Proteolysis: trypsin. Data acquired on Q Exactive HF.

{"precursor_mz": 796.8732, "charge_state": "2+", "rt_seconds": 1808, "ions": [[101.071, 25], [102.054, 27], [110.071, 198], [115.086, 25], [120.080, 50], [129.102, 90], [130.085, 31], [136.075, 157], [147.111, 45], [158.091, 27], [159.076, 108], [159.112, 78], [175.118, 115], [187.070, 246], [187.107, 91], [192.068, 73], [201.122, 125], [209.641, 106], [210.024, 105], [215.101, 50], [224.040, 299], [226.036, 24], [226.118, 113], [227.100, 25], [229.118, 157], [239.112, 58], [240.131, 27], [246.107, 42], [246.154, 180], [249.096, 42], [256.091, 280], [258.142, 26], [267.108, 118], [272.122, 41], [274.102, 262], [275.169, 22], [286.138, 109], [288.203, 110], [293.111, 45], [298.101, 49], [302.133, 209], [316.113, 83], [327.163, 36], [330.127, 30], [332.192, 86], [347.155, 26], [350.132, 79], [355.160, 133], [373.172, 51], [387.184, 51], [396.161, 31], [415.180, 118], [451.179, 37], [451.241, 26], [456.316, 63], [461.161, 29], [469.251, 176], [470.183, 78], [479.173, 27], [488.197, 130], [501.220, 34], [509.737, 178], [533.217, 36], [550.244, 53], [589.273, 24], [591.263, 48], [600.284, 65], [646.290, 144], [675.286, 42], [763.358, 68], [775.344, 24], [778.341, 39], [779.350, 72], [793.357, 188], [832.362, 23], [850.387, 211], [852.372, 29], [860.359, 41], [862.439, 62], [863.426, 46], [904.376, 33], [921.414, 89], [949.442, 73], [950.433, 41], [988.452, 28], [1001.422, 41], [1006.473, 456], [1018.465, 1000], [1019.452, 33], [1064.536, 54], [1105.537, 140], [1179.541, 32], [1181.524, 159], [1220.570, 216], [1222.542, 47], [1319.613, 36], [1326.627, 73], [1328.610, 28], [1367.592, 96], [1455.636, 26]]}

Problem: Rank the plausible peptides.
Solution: DASVDVGVSYMHGQK 99%

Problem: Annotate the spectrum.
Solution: 101.071 imm Q, 110.071 imm H, 129.102 y1-18, 130.085 y1-17, 136.075 imm Y, 147.111 y1, 159.076 a2, 187.070 b2, 246.107 a3, 256.091 b3-18, 258.142 y2-17, 272.122 DVG internal, 274.102 b3, 275.169 y2, 302.133 SVD internal, 332.192 y3, 355.160 b4-18, 373.172 b4, 451.241 y4-18, 469.251 y4, 470.183 b5-18, 488.197 b5, 600.284 y5, 763.358 y6, 832.362 y7-18, 850.387 y7, 949.442 y8, 988.452 y9-18, 1006.473 y9, 1105.537 y10, 1220.570 y11

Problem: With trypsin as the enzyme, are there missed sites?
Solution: Count: 0.

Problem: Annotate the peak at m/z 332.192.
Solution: The peak at m/z 332.192 is y3: the last 3 residues (GQK), charge 1+.